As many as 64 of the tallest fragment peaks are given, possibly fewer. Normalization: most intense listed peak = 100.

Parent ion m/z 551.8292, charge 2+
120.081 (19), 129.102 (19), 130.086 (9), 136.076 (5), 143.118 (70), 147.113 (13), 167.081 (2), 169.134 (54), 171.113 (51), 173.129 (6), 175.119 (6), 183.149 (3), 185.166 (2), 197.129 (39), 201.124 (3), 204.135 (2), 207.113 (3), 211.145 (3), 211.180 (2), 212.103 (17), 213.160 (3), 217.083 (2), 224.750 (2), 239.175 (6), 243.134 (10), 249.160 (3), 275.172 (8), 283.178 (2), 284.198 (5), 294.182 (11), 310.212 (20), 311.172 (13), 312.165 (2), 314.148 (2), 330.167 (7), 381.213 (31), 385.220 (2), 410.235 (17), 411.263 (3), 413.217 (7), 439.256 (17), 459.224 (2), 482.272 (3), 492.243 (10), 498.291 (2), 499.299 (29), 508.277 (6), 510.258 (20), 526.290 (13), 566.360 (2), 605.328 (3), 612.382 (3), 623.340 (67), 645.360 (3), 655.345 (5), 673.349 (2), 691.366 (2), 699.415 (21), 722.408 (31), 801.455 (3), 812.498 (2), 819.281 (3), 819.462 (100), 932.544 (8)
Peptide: GLLPVLESFK
Conf.: confident, 99%
Modifications: none | Calculated mass: 1101.6434 Da | Precursor error: +0.4 ppm | Matched intensity: 79% | Bond coverage: 8 of 9 | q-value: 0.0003 | Source protein: Apolipoprotein A-I (APOA1, P02647) | Position in protein: 241-250 | Protein's organism: Homo sapiens | Cleavage: one end was not made by the enzyme
Ions assigned:
819.462,y7
143.118,a2
623.340,y5
169.134,internal-PV-CO
171.113,b2
197.129,internal-PV
381.213,y3
722.408,y6
510.258,y4
310.212,internal-LPV
120.081,imm F
129.102,y1-H2O
410.235,y7 2+
439.256,internal-PVLE
526.290,internal-PVLES
147.113,y1
294.182,y2
492.243,y4-H2O
243.134,internal-LE
130.086,y1-NH3
932.544,y8
330.167,internal-LES
284.198,b3
801.455,y7-H2O
211.145,internal-LP
213.160,internal-VL
183.149,internal-LP-CO
605.328,y5-H2O
185.166,internal-VL-CO
217.083,internal-ES

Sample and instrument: Taxon: Homo sapiens. Experimental condition: material: serum; clinical group: HLA-conferred type 1 diabetes risk. Protein digestion was performed with trypsin. MS/MS on Q Exactive HF, fragmentation by HCD.